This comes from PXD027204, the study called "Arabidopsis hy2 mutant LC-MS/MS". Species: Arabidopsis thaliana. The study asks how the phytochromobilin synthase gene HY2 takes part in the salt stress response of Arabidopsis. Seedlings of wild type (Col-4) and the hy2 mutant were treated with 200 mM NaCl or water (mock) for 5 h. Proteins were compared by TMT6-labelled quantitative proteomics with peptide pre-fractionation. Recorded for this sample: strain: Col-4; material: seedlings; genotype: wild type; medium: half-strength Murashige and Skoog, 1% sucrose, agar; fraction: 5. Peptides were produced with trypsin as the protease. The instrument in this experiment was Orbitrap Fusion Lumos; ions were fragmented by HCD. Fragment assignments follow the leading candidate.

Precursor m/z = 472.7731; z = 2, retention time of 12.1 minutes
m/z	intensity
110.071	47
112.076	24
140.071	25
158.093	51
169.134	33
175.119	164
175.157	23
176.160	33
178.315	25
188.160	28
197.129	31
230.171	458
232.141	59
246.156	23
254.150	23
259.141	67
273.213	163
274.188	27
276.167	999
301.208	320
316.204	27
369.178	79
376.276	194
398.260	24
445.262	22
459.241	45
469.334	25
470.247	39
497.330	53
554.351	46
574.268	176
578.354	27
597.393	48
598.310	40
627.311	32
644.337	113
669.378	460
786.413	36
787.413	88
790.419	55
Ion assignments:
y(1) +R: 175.119
y(2) +T: 276.167
y(6): 644.337
b(1) +[TMT6plex]-A: 301.208
b(2) +P: 398.260
b(3) +V: 497.330
b(4) +G: 554.351
b(5) +D: 669.378
y(1)-NH3: 158.093
y(2)-NH3: 259.141
y(6)-NH3: 627.311
a(1): 273.213
a(3): 469.334
internal-PV-CO: 169.134
internal-PV: 197.129
internal-PVG: 254.150
internal-PVGD: 369.178
tag ion: 230.171
Ranking:
1. [TMT6plex]-APVGDTR [99%]
Mods: a TMT 6/10/11-plex tag on the N-terminus; Chemical formula: C37[13C]4H70N11[15N]O13; Calculated mass: 943.5290 Da; Mass error: +2.8 ppm; Neutral mass: 943.532 Da
Looks chimeric with: [TMT6plex]-GGDDLEQSHAR [z=3] - y(2) 246.156, b(3) 459.241, y(4) 470.247, b(4) 574.268, y(5) 598.310